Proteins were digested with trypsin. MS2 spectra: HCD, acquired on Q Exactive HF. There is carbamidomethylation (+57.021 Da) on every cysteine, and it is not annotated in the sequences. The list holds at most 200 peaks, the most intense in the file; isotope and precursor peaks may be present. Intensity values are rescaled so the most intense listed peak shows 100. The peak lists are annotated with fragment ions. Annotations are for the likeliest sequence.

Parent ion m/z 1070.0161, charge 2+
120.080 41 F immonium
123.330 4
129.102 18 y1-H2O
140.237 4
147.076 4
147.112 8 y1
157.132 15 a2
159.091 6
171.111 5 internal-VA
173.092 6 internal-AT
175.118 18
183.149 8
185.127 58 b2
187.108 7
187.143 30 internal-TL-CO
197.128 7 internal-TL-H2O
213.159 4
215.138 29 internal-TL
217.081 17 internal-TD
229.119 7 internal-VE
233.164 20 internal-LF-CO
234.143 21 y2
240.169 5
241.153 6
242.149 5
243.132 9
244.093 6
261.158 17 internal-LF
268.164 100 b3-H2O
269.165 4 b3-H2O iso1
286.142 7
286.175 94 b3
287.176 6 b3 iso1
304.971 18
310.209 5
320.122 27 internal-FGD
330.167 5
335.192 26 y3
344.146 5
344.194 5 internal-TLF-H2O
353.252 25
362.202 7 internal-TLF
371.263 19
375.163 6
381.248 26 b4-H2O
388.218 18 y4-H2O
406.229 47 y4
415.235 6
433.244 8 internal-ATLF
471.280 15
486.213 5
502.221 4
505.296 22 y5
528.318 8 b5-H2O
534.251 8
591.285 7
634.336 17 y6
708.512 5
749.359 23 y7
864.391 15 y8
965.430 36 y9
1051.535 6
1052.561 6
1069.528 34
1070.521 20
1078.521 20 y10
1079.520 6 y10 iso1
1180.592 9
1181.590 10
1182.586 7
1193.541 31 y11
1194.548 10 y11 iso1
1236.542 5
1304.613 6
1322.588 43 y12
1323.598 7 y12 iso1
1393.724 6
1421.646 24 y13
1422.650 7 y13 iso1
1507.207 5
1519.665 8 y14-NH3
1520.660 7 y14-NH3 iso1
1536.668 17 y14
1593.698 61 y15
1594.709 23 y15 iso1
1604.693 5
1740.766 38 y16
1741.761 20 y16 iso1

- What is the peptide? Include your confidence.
  LATLFGDVEDLTDDEVATSK, probability 0.99

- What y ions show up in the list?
  y1, y2, y3, y4, y5, y6, y7, y8, y9, y10, y11, y12, y13, y14, y15 and y16.

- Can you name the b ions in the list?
  b2 and b3.

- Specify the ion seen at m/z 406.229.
  The peak at m/z 406.229 belongs to y4, i.e. the last 4 residues (ATSK), charge 1+.

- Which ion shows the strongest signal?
  Peak m/z 268.164 -> b3-H2O: the first 3 residues (LAT), charge 1+ after loss of water.